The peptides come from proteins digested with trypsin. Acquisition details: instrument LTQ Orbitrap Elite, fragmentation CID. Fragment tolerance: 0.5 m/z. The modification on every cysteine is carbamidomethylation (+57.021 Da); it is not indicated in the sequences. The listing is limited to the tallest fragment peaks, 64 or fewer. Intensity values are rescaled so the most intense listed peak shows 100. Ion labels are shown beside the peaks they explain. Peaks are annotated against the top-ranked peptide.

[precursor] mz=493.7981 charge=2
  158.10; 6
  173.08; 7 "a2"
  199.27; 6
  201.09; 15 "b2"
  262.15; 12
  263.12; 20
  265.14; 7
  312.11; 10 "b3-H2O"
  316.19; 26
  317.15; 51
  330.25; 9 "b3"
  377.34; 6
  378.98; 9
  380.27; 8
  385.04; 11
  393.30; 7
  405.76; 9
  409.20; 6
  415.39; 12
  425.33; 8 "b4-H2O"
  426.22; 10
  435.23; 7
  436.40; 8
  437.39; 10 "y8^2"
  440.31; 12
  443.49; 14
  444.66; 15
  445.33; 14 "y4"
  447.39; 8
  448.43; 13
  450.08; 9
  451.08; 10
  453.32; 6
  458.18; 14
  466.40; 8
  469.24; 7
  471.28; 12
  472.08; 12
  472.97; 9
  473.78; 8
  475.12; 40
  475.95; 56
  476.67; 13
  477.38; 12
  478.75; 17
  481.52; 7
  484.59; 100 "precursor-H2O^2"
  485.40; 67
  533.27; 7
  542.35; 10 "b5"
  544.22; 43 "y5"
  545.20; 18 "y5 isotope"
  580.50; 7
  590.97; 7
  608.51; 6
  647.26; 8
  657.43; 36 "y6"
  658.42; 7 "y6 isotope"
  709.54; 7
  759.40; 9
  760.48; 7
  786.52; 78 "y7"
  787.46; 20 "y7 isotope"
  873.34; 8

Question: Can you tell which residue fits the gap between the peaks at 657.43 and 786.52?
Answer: The distance between the peaks is 129.09, which fits the residue mass of glutamate (E), 129.04.

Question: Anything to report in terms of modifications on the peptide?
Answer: No reportable modification.

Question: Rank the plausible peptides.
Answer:
* LSEIVNLAK: confident, 99%

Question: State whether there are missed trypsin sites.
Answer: None were missed.

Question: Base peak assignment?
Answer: The ion at m/z 484.59 is precursor-H2O^2, corresponding to the whole peptide after loss of water.

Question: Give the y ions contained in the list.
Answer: y4, y5, y6, y7 and y8.

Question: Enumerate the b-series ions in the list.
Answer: b2, b3 and b5.